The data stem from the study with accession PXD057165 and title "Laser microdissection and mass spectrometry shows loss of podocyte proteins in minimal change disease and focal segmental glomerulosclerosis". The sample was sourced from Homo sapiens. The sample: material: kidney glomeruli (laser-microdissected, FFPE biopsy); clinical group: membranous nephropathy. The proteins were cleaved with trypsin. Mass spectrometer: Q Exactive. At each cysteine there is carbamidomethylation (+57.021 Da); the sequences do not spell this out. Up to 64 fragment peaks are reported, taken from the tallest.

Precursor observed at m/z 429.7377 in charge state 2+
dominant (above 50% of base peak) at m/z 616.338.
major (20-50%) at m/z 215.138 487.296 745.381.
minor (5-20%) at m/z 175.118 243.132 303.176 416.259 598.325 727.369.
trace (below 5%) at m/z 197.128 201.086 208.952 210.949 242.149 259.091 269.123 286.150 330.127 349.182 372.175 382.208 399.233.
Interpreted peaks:
y1: 175.118
internal-EA: 201.086
a2: 215.138
internal-LQ: 242.149
b2: 243.132
internal-EE: 259.091
y2-NH3: 286.150
y2: 303.176
internal-EEA: 330.127
b3: 372.175
y3-NH3: 399.233
y3: 416.259
y4: 487.296
y5-H2O: 598.325
y5: 616.338
y6-H2O: 727.369
y6: 745.381
Rank 1: LEEALQR
ID confidence: 99%
Modified residues: none
Calculated mass: 857.4607 Da
Mass error: +0.2 ppm
Share of listed intensity explained: 96%
Bond coverage: 6 of 6